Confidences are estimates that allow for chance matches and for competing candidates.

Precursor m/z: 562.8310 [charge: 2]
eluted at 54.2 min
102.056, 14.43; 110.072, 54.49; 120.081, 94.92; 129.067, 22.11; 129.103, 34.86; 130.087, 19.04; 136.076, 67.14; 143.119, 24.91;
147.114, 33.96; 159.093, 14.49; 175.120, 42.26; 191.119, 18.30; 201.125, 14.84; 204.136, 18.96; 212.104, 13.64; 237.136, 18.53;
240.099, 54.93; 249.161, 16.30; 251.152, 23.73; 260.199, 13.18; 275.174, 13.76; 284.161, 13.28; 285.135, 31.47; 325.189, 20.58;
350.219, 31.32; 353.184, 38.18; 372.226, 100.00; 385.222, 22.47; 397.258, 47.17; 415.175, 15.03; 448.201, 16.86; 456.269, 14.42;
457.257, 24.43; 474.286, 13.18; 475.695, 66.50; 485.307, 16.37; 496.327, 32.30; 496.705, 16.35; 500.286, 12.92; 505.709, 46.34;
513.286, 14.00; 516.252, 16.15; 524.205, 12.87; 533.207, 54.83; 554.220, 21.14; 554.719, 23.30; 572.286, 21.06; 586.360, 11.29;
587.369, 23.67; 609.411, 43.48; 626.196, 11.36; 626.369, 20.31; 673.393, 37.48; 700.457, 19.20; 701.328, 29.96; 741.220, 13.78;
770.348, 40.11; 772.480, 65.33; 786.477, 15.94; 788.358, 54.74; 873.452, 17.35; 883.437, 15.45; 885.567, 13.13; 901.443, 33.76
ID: [-17.0265]-QQIYLVHLK
Probability: 99%
Other candidates: none close
Mods: cyclisation to pyroglutamate on the N-terminus
Elemental formula: C54H85N13O13
Calculated mass: 1123.6390 Da
Matched intensity: 33%
Bond coverage: 7 of 8
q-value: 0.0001
Taxon: Saccharomyces cerevisiae
Observed mass: 1123.647 Da
Order not shown by the fragments: Q1-Q2
Marked peaks:
* 147.114 = y(1)
* 260.199 = y(2)
* 397.258 = y(3)
* 496.327 = y(4)
* 609.411 = y(5)
* 772.480 = y(6)
* 885.567 = y(7)
* 240.099 = b(2)
* 353.184 = b(3)
* 516.252 = b(4)
* 129.103 = y(1)-H2O
* 130.087 = y(1)-NH3
* 212.104 = a(2)
* 325.189 = a(3)
* 350.219 = int. LVH
* 513.286 = int. YLVH
* 110.072 = immonium H
* 136.076 = immonium Y

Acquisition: Material from Saccharomyces cerevisiae was analysed. Sample details: material: mitochondria; genotype: fmp40 deletion; method: Orbitrap Exploris 480, DDA positive mode. Protease: trypsin. The peptide ions were fragmented by HCD.